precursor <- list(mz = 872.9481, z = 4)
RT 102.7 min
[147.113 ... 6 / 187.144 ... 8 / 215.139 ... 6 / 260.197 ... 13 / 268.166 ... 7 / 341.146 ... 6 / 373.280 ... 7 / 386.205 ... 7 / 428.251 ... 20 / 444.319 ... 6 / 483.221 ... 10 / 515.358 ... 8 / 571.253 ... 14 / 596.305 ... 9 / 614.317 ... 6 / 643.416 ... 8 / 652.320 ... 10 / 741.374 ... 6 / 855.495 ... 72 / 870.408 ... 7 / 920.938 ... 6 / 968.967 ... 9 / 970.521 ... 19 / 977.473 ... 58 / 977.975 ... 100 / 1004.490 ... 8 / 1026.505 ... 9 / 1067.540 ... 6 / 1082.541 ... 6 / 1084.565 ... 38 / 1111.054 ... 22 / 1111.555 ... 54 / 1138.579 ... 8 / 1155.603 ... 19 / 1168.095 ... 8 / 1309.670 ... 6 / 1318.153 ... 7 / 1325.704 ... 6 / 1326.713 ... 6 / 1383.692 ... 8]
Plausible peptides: {"ITNGLDLEDKFHPGGPFDPLGLANDPDQAAILK": "high, 99%"}
Error: +0.3 ppm
Protein match: Chlorophyll a-b binding protein, chloroplastic (KIW84_013191, A0A9D5GXR9)
Order taken from the database: I1-T2, N3-G4, L5-D6, L7-H12, P13-D18, P19-L20, P26-D27
Interpreted peaks: y1 = 147.113, y2 = 260.197, y3 = 373.280, y3(2+) = 187.144, y4 = 444.319, y5 = 515.358, y6 = 643.416, y8 = 855.495, y8(2+) = 428.251, y9 = 970.521, y10 = 1084.565, y11 = 1155.603, y13 = 1325.704, b2 = 215.139, b4 = 386.205, b6 = 614.317, b12 = 1383.692, b18(2+) = 977.473, b20(2+) = 1082.541, b21(2+) = 1111.054, y10-17 = 1067.540, y11-17 = 1138.579, b6-18 = 596.305, b18-17(2+) = 968.967, internal PLG = 268.166, internal PDQ = 341.146, internal PDQAA = 483.221, internal PGGPFD = 571.253, b18(2+) isotope = 977.975, b21(2+) isotope = 1111.555, y13 isotope = 1326.713

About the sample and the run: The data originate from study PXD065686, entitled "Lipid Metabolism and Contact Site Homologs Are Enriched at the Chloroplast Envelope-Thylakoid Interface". The sample was sourced from Lathyrus oleraceus. Enzymatic digestion was performed using trypsin. Instrument of acquisition: Orbitrap Eclipse.